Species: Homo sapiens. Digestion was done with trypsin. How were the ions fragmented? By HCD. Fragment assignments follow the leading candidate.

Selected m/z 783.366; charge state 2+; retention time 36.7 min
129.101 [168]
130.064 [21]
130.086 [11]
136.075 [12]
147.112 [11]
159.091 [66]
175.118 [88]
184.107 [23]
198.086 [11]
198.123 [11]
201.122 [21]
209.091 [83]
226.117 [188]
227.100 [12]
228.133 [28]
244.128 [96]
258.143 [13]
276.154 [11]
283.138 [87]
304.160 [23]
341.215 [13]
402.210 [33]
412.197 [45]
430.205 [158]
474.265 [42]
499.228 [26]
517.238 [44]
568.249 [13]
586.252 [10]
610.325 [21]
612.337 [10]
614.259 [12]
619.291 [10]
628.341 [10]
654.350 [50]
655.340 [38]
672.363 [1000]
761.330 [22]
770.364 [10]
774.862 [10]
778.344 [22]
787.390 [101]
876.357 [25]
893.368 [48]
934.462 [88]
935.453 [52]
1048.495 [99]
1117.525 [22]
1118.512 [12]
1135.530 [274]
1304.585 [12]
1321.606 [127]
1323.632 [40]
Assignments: {"175.118": "y1", "304.160": "y2", "474.265": "y4", "672.363": "y6", "787.390": "y7", "934.462": "y8", "1048.495": "y9", "1135.530": "y10", "1321.606": "y11", "244.128": "b2", "430.205": "b3", "517.238": "b4", "778.344": "b6", "893.368": "b7", "654.350": "y6-H2O", "655.340": "y6-NH3", "770.364": "y7-NH3", "1117.525": "y10-H2O", "1118.512": "y10-NH3", "1304.585": "y11-NH3", "226.117": "b2-H2O", "227.100": "b2-NH3", "412.197": "b3-H2O", "499.228": "b4-H2O", "614.259": "b5-NH3", "876.357": "b7-NH3", "402.210": "a3", "159.091": "immonium W"}
Proposed sequence: DKWSNFDPTGLER selected as M+1 - 90%
PTMs: none | Formula: C69H101N19O23 | Explained intensity: 79% | Backbone bonds with an ion: 9 of 12 | Measured neutral mass: 1564.717 Da (M+1 peak)